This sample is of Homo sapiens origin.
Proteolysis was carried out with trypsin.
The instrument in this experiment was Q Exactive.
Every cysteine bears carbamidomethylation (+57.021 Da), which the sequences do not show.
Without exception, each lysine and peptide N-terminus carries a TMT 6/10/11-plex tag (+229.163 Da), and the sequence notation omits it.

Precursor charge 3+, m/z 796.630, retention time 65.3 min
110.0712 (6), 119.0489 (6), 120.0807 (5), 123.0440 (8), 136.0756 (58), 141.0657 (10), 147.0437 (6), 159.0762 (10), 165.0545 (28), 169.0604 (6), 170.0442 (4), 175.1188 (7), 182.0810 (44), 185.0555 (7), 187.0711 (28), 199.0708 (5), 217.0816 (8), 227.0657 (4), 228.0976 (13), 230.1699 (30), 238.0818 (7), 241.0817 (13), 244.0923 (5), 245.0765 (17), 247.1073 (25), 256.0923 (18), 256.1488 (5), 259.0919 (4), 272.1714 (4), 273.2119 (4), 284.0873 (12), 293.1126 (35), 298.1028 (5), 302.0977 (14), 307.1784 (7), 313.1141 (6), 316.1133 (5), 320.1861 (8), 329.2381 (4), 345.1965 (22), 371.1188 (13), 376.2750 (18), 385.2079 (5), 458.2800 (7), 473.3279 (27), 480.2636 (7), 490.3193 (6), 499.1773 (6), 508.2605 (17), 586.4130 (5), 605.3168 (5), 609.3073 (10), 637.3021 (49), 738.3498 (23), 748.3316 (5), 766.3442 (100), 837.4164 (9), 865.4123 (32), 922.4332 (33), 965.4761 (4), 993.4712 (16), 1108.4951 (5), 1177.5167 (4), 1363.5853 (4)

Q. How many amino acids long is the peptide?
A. Peptide length = 19 residues.

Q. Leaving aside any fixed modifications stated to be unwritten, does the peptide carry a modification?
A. Yes. Present: phosphorylation on S9.

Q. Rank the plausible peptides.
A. DYEEVGADS(ph)ADGEDEGEEY (prob. 0.99)

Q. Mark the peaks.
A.
136.0756,immonium Y
159.0762,internal AD-CO
182.0810,y1
187.0711,internal AD
217.0816,internal ED-CO
227.0657,internal ED-H2O
230.1699,intact tag
241.0817,internal EE-H2O
244.0923,internal GAD
245.0765,internal ED
259.0919,internal EE
284.0873,internal DGE-H2O
293.1126,y2-H2O
298.1028,internal EGE-H2O
302.0977,internal DGE
316.1133,internal EGE
345.1965,b1
480.2636,a2
508.2605,b2
609.3073,a3
637.3021,b3
738.3498,a4
748.3316,b4-H2O
766.3442,b4
837.4164,a5
865.4123,b5
922.4332,b6
965.4761,a7
993.4712,b7
1108.4951,b8
1177.5167,b9-H3PO4
1363.5853,b11-H3PO4

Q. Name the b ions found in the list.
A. b1, b2, b3, b4, b5, b6, b7 and b8.

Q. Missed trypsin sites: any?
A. It has none.

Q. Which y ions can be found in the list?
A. y1.